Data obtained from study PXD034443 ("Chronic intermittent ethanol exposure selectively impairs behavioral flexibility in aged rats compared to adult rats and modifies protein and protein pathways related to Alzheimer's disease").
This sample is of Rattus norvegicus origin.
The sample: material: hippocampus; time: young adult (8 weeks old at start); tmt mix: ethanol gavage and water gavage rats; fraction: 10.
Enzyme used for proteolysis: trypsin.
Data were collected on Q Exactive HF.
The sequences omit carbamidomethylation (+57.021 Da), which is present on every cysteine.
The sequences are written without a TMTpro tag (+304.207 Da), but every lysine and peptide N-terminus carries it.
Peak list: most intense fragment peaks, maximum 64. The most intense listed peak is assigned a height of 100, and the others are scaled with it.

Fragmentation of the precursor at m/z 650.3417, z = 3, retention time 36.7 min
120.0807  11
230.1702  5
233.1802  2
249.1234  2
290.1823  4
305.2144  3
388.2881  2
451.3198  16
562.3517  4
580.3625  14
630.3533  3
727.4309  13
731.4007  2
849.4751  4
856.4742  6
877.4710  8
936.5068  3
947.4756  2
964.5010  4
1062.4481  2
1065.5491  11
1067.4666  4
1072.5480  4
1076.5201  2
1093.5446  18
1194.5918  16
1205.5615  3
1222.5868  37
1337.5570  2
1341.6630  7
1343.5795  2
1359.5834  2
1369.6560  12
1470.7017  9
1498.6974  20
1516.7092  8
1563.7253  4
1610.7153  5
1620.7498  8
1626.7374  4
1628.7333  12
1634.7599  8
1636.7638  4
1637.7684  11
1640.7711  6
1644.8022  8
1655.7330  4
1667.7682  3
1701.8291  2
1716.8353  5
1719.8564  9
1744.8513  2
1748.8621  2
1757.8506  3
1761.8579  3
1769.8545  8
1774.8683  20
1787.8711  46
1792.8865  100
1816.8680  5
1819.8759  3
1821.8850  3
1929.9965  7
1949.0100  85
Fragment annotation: immonium F = 120.0807, intact tag = 305.2144, y1 = 451.3198, y2-18 = 562.3517, y2 = 580.3625, b3-17 = 630.3533, y3 = 727.4309, b4-17 = 731.4007, a5 = 849.4751, y4 = 856.4742, b5 = 877.4710, a6 = 936.5068, b6-17 = 947.4756, b6 = 964.5010, a7 = 1065.5491, y6 = 1072.5480, b7-17 = 1076.5201, b7 = 1093.5446, a8 = 1194.5918, b8-17 = 1205.5615, b8 = 1222.5868, a9 = 1341.6630, b9 = 1369.6560, y10-18 = 1470.7017, b10 = 1498.6974, precursor = 1949.0100
ID: RGETESEEFEK [99%]
PTMs: only the fixed ones
Elemental formula: C71[13C]14H135N17[15N]4O30
Calculated mass: 1948.0035 Da
Precursor error: -0.1 ppm
Share of listed intensity explained: 49%
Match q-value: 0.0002
Order not shown by the fragments: R1-E5